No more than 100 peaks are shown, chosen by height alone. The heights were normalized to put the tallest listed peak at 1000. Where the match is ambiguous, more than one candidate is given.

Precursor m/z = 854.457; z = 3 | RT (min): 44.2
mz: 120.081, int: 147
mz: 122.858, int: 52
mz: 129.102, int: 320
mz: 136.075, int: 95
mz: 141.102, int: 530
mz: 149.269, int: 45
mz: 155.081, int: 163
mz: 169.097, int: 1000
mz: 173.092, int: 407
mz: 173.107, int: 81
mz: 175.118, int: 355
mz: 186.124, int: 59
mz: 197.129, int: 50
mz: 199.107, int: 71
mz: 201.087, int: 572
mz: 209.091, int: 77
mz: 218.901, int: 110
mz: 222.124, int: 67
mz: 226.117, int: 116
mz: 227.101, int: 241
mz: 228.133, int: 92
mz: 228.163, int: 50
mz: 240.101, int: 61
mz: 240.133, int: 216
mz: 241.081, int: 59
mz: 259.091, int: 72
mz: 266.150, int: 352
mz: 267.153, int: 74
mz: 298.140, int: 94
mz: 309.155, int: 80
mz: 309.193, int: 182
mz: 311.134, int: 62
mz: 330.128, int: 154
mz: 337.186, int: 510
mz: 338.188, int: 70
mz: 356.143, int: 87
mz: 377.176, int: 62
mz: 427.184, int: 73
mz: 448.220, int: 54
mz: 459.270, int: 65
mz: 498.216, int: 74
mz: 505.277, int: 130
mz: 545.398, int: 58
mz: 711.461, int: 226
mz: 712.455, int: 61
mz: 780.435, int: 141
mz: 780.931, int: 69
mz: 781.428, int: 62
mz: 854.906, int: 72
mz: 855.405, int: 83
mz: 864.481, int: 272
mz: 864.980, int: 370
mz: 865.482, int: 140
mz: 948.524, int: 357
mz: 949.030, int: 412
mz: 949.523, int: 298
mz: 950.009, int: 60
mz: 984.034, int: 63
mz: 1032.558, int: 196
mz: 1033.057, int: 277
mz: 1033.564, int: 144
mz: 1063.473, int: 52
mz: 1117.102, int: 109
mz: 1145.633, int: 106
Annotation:
y1 +R 175.12
y6 711.46
y15^2 780.44
y17^2 +PA 864.48
y19^2 +PA 948.52
y20^2 +A 984.03
y21^2 +P 1032.56
b2 +AE 201.09
b3 +E 330.13
b4 +P 427.18
b5 +A 498.22
y10-17 1145.63
a2 173.09
APA internal 240.13
PAP internal 266.15
EPA internal 298.14
PAPA internal 337.19
EEP internal 356.14
PAPAPA internal 505.28
PAP internal iso1 267.15
PAPA internal iso1 338.19
y15^2 iso1 780.93
y15^2 iso2 781.43
y17^2 iso1 864.98
y17^2 iso2 865.48
y19^2 iso1 949.03
y21^2 iso1 1033.06
y21^2 iso2 1033.56
Putative IDs: {"AEEPAPAPAPAPASAAPQPEPVALRR": "90%"}
Theoretical neutral mass: 2560.3398 Da
Share of listed intensity explained: 55%
Bond coverage: 10 of 25
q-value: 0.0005
Neutral mass: 2560.349 Da
Order not fixed by the main ion series: A1-E2, P8-A9, P10-A11, P12-E20, P21-R25

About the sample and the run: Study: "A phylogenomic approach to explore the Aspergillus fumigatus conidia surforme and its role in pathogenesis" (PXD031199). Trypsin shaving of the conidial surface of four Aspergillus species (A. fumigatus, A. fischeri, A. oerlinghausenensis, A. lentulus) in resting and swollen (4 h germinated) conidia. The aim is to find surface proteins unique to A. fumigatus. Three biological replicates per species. The sample was digested using trypsin. Acquisition was done on Q Exactive HF.